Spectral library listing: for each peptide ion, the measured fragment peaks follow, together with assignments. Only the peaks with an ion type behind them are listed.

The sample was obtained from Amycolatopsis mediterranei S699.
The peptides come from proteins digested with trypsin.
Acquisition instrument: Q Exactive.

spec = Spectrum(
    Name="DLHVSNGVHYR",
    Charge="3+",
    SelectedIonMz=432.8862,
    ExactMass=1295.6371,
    mz_values=np.array([110.0714,112.0868,136.0755,158.0921,159.1127,175.1187,187.1076,201.1230,202.0818,209.1395,223.1546,237.1345,238.1236,251.1490,259.1034,273.1340,287.6580,301.1279,316.1679,320.1729,321.1569,338.1815,348.1657,356.8484,358.1711,364.6773,366.1767,373.1893,394.5456,408.1928,416.7057,457.2309,458.2165,465.2426,466.2415,475.2403,526.2618,534.7671,552.2772,631.3307,723.3389,745.3728,814.3871,815.3704,832.4031,931.4768]),
    intensity_values=np.array([100,2,8,3,4,25,3,38,1,21,2,17,37,6,1,1,3,3,4,2,4,31,8,25,2,1,27,4,1,5,15,3,6,6,10,67,2,9,3,11,16,8,2,6,26,7]),
    ann=["imm H","imm R-NH3","imm Y","y1-NH3","int VS-CO","y1","int VS","a2","int SN","int HV-CO","int LH-CO","int HV","y3++","int LH","int SNG","int HY-CO","y4++","int HY","y5++","y2-H2O","y2-NH3","y2","b3-H2O","y9+++","int VSNG","y6-NH3++","b3","y6++","y10+++","y7-NH3++","y7++","y8-H2O++","y3-NH3","b4","y8++","y3","y9-NH3++","y9++","b5","y5","b7","y6","y7-H2O","y7-NH3","y7","y8"]
)
Match probability: 0.99

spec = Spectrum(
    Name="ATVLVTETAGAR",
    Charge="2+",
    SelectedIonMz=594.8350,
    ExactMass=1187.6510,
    mz_values=np.array([86.0969,145.0970,173.0919,175.1190,185.1647,201.1226,213.1602,254.1499,272.1620,374.2166,385.2437,475.2600,604.3045,705.3525,804.4208,917.5050,1016.5682]),
    intensity_values=np.array([30,5,7,16,17,4,17,73,25,4,18,17,17,100,69,46,5]),
    ann=["imm L/I","a2","b2","y1","int VL-CO","int TV","int VL","b3-H2O","b3","y4","b4","y5","y6","y7","y8","y9","y10"]
)
Match probability: 0.99

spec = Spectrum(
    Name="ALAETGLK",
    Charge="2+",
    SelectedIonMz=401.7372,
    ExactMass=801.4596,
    mz_values=np.array([74.0603,84.0448,84.0813,86.0969,102.0551,129.1021,130.0860,147.1126,157.1333,185.1282,201.1241,260.1964,317.2168,418.2634,547.3130,618.3430,731.4302]),
    intensity_values=np.array([3,6,11,100,4,9,4,8,62,21,1,3,3,8,5,35,1]),
    ann=["imm T","imm E-H2O","imm K-NH3","imm L/I","imm E","y1-H2O","y1-NH3","y1","a2","b2","y4-NH3++","y2","y3","y4","y5","y6","y7"]
)
Match probability: 0.99

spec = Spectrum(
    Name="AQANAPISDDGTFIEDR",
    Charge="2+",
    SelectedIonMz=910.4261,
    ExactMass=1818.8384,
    mz_values=np.array([175.1184,183.0758,186.0874,200.1026,257.1234,271.1394,290.1456,368.1556,385.1821,419.1865,428.2213,439.1930,456.2184,532.2698,837.4007,952.4301,1154.4861,1347.6040,1364.6354]),
    intensity_values=np.array([33,25,35,100,37,37,12,30,29,27,8,23,69,23,25,26,45,11,86]),
    ann=["y1","b2-NH3","int AN","b2","int ANA","b3","y2","b4-NH3","b4","y3","a5","b5-NH3","b5","y4","y7","y8","y10","y12-NH3","y12"]
)
Match probability: 0.99